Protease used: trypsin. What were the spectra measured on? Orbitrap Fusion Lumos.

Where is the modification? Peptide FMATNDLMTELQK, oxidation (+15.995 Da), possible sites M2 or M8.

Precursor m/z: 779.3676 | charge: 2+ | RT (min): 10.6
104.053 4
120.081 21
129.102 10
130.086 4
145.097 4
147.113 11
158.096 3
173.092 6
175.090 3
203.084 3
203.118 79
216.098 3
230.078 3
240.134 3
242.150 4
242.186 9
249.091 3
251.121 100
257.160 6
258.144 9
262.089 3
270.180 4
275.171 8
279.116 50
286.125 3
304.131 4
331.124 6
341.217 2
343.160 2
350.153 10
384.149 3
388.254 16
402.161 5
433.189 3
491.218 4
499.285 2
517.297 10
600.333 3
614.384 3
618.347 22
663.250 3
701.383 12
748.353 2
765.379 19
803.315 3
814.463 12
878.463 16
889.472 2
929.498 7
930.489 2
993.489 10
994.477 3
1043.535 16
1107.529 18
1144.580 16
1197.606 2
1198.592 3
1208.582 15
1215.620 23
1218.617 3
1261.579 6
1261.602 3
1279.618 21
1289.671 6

The ions b2 at 279.116, y6 at 765.379 and y11 at 1279.618 fit M8 and not M2. The modification is located at M8, i.e. FMATNDLM[Oxidation]TELQK.

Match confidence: confident
Fragment assignments:
147.113  y1
275.171  y2
388.254  y3
517.297  y4
618.347  y5
765.379  y6
878.463  y7
993.489  y8
1107.529  y9
1208.582  y10
1279.618  y11
279.116  b2
350.153  b3
129.102  y1-H2O
130.086  y1-NH3
257.160  y2-H2O
258.144  y2-NH3
499.285  y4-H2O
600.333  y5-H2O
701.383  y6-CH4SO
748.353  y6-NH3
814.463  y7-CH4SO
929.498  y8-CH4SO
1043.535  y9-CH4SO
1144.580  y10-CH4SO
1215.620  y11-CH4SO
1261.602  y11-H2O
433.189  b4-H2O
251.121  a2
145.097  AT-CO internal
173.092  AT internal
175.090  MA-CO internal
203.084  MA internal
216.098  TN internal
230.078  ND internal
242.150  LQ internal
249.091  M[Oxidation]T internal
304.131  MAT internal
331.124  TND internal
343.160  NDL internal
402.161  ATND internal
491.218  LM[Oxidation]TE internal
104.053  imm(M)
120.081  imm(F)